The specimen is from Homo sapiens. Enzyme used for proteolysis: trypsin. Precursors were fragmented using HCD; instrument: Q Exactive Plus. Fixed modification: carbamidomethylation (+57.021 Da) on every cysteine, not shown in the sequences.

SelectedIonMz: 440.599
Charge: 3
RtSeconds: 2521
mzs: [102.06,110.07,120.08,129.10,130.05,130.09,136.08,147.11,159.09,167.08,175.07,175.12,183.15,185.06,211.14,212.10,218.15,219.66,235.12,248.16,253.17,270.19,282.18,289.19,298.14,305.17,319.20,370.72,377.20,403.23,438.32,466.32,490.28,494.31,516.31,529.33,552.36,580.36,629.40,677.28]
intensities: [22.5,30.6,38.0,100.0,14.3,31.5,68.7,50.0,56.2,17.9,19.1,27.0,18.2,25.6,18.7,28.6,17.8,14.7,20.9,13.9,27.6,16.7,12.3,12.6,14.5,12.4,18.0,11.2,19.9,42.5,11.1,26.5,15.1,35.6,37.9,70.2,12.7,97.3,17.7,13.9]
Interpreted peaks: 129.10 is y1-H2O+, 130.09 is y1-NH3+, 147.11 is y1+, 175.12 is b3-H2O++, 248.16 is y2+, 253.17 is b2-NH3+, 270.19 is b2+, 282.18 is PLA internal, 319.20 is y3+, 370.72 is y7++, 438.32 is a4+, 466.32 is b4+, 529.33 is y5+, 552.36 is a5+, 580.36 is b5+
Sequences that fit:
1) LRPVNPNPLATK (prob. 99%)
Chemical formula: C59H102N18O16; Matched intensity: 45%; Bond coverage: 7 of 11; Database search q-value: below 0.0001; Taxon: Homo sapiens; Observed mass: 1318.775 Da; Residues the ladder does not order: L1-R2, P3-V4, P6-N7, P8-L9